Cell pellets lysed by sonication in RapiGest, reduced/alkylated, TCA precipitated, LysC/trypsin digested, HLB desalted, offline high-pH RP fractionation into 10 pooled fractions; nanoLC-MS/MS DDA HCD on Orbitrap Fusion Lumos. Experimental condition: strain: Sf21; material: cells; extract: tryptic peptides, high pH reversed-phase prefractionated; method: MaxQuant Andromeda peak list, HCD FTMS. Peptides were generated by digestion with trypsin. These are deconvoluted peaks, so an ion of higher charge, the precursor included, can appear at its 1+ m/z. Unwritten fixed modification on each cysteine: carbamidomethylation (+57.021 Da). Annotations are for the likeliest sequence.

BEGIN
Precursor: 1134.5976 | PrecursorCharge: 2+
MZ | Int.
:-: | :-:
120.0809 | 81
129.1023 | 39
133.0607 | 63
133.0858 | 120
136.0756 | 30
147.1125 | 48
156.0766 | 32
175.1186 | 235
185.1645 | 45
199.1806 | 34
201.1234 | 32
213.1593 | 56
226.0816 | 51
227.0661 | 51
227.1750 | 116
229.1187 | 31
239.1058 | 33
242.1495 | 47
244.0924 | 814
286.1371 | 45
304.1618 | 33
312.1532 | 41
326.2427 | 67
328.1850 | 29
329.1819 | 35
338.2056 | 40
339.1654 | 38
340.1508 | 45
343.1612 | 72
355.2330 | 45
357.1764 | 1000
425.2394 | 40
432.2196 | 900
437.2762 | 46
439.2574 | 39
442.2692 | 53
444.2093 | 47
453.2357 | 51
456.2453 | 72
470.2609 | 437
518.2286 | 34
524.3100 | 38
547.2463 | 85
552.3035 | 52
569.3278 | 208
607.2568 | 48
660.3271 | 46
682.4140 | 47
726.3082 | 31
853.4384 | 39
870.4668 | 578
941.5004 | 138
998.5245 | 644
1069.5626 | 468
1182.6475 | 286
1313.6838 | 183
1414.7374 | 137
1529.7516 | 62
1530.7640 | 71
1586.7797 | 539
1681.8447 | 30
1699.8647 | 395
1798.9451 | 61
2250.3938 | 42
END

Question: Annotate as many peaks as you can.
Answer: {"y1+": 175.1186, "y2+": 304.1618, "y4+": 432.2196, "y5+": 547.2463, "y6+": 660.3271, "y8+": 870.4668, "y9+": 941.5004, "y10+": 998.5245, "y11+": 1069.5626, "y12+": 1182.6475, "y13+": 1313.6838, "y14+": 1414.7374, "y15+": 1529.7516, "y16+": 1586.7797, "y17+": 1699.8647, "y18+": 1798.9451, "b2+": 244.0924, "b3+": 357.1764, "b4+": 470.2609, "b5+": 569.3278, "b6+": 682.4140, "y8-NH3+": 853.4384, "y17-H2O+": 1681.8447, "b2-H2O+": 226.0816, "b2-NH3+": 227.0661, "b3-H2O+": 339.1654, "b3-NH3+": 340.1508, "b4-NH3+": 453.2357, "b5-NH3+": 552.3035, "a3+": 329.1819, "int. LV-CO": 185.1645, "int. LL-CO": 199.1806, "int. LD-CO": 201.1234, "int. LV": 213.1593, "int. LL": 227.1750, "int. LD": 229.1187, "int. QL": 242.1495, "int. LGD": 286.1371, "int. LLV": 326.2427, "int. QLL": 355.2330, "int. PLLD": 439.2574, "y15+ 13C": 1530.7640}

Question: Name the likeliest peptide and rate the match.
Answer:
#1 DQLLVLGDTMLAGAPLLDGAER (0.99)

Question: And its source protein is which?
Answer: Probable pseudouridine-5'-phosphatase (LOC118262816, A0A2H1VEM3, Spodoptera frugiperda), residues 94 to 115.